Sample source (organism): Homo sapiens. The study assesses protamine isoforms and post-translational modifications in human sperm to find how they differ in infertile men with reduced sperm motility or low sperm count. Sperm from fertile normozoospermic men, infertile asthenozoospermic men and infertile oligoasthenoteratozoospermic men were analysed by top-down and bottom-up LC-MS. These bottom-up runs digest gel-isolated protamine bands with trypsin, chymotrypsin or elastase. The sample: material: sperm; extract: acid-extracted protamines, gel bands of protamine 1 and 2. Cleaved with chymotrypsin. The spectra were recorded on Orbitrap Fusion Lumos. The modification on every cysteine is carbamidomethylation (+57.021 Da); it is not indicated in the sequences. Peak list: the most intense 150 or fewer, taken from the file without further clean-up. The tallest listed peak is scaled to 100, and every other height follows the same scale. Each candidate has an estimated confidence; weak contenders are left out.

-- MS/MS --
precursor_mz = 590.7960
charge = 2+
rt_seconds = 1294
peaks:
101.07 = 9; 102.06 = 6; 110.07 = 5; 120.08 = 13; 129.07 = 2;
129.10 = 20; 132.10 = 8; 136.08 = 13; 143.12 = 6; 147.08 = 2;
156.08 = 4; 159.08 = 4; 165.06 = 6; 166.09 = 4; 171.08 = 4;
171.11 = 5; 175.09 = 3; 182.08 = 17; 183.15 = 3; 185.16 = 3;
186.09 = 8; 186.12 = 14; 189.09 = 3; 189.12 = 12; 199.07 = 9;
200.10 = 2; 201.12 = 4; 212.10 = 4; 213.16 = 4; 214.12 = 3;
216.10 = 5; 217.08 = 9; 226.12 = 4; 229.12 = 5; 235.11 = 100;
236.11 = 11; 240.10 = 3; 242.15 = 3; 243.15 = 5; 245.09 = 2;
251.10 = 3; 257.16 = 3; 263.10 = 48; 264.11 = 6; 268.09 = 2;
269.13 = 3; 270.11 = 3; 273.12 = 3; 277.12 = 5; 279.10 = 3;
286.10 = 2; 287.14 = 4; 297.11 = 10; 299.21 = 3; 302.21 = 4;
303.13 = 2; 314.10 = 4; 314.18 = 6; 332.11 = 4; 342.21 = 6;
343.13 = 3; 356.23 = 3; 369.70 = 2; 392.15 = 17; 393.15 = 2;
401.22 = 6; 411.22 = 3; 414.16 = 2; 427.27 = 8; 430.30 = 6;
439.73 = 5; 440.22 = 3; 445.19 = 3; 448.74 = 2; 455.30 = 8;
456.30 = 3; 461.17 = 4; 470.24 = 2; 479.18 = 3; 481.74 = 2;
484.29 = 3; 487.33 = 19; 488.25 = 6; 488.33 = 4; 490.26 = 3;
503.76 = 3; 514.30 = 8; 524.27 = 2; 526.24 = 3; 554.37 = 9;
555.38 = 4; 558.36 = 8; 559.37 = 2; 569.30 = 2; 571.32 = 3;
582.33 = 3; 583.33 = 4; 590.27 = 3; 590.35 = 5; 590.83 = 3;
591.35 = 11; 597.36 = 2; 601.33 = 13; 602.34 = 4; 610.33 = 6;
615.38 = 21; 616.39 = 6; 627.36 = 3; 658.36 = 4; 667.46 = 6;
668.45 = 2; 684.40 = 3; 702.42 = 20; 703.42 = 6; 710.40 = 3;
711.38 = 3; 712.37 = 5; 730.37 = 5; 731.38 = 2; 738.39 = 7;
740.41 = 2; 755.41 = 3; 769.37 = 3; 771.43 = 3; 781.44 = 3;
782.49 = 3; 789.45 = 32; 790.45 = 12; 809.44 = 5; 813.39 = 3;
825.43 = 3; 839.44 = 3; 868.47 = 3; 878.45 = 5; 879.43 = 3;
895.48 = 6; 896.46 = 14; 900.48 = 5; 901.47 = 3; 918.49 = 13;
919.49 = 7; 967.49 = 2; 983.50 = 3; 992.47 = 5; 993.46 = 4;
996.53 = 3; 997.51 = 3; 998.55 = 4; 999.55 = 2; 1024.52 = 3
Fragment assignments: y1 132.10, y2 189.12, y3 302.21, y4 430.30, y5 487.33, y6 558.36, y7 615.38, y8 702.42, y9 789.45, y10 918.49, b2 263.10, b3 392.15, b4 479.18, b10 992.47, y2-H2O 171.11, y10-H2O 900.48, y11-H2O++ 524.27, b2-H2O 245.09, b4-H2O 461.17, a2 235.11, internal GA-CO 101.07, internal GA 129.07, internal GAG 186.09, internal GK 186.12, internal ES-CO 189.09, internal ES-H2O 199.07, internal SGA 216.10, internal ES 217.08, internal AGK 257.16, internal SGAG 273.12, internal FE 277.12, internal GKI 299.21, internal SSGA 303.13, internal GAGK 314.18, internal GKIG 356.23, E immonium 102.06, F immonium 120.08, a2 isotope 236.11, b2 isotope 264.11, b3 isotope 393.15, y5 isotope 488.33, y6 isotope 559.37, y7 isotope 616.39, y8 isotope 703.42, y9 isotope 790.45, y10-H2O isotope 901.47, y10 isotope 919.49
Best hit: DFESSGAGKIGL
How sure: 0.99
Could also be: n/a
PTMs: none
Formula: C51H81N13O19
Calculated monoisotopic mass: 1179.5772 Da
Intensity explained: 52%
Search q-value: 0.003
Source protein: Keratin, type I cytoskeletal 9 (KRT9, P35527)
Position in protein: 464-475
Species: Homo sapiens
Neutral mass: 1179.577 Da
Peptide ends: one end was not made by the enzyme
Stretches of unproven order: D1-F2